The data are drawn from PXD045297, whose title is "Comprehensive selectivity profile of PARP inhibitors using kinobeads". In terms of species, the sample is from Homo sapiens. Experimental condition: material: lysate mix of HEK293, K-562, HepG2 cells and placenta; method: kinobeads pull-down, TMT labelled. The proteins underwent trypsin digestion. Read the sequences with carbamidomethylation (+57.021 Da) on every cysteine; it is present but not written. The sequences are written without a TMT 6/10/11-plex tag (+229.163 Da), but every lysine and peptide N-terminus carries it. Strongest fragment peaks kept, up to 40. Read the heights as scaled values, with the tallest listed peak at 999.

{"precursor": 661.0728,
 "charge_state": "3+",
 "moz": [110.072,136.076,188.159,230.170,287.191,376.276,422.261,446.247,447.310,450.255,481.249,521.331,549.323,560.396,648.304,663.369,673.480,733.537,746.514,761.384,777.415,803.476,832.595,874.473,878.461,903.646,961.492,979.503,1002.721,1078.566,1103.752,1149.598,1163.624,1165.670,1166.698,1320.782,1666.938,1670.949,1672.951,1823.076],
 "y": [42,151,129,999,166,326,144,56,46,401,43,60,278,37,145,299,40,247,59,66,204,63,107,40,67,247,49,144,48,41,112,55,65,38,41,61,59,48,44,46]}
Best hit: GYVNNTTVAVKK (99%)
Mods: only the fixed ones
Mass error: -0.5 ppm
Backbone bonds with an ion: 11 of 11
Protein's organism: Homo sapiens
Order not shown by the fragments: none
Labelled peaks: tag ion 230.170, b2 450.255, y1 376.276, b4 663.369, b3 549.323, y2 733.537, y4 903.646, b5 777.415, b1 287.191, imm. Y 136.076, a2 422.261, b7 979.503, y6 1103.752, y3 832.595, b6 878.461, b11++ 803.476, a3 521.331, b9 1149.598, b7-H2O 961.492, y5 1002.721, b8 1078.566